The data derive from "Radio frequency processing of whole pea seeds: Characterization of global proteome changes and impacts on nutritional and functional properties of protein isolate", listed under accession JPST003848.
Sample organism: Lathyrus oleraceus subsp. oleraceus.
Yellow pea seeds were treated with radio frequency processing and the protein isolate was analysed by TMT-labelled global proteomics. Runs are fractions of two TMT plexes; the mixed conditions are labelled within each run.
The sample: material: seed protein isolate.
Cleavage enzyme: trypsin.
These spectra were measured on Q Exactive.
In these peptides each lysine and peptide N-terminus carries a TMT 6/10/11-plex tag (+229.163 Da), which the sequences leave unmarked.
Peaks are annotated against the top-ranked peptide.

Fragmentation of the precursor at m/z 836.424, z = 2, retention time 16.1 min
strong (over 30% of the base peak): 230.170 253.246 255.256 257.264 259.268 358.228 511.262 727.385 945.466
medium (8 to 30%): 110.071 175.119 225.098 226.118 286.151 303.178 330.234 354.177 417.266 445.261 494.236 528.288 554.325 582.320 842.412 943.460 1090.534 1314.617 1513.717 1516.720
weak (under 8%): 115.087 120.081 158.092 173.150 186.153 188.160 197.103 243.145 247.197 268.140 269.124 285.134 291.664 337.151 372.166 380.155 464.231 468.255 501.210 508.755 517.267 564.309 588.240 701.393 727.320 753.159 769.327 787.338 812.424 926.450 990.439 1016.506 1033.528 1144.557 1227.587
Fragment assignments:
175.119	y1
303.178	y2
528.288	y4
727.385	y6
842.412	y7
943.460	y8
1090.534	y9
1227.587	y10
1314.617	y11
358.228	b1
445.261	b2
582.320	b3
945.466	b6
1016.506	b7
508.755	b7++
1144.557	b8
158.092	y1-NH3
286.151	y2-NH3
511.262	y4-NH3
564.309	b3-H2O
812.424	b5-H2O
464.231	b6-H2O++
330.234	a1
417.266	a2
554.325	a3
197.103	SH-CO internal
225.098	SH internal
226.118	QP internal
285.134	HF internal
354.177	QPQ internal
372.166	SHF internal
501.210	HFTD internal
110.071	imm H
120.081	imm F
230.170	intact tag
Candidate sequences:
#1 QSHFTDAQPQQR | very high, 99%
Modifications: only the fixed ones; Chemical formula: C68[13C]4H111N22[15N]O23; Calculated mass: 1670.8328 Da; Matched intensity: 64%; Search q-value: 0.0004; Observed mass: 1670.833 Da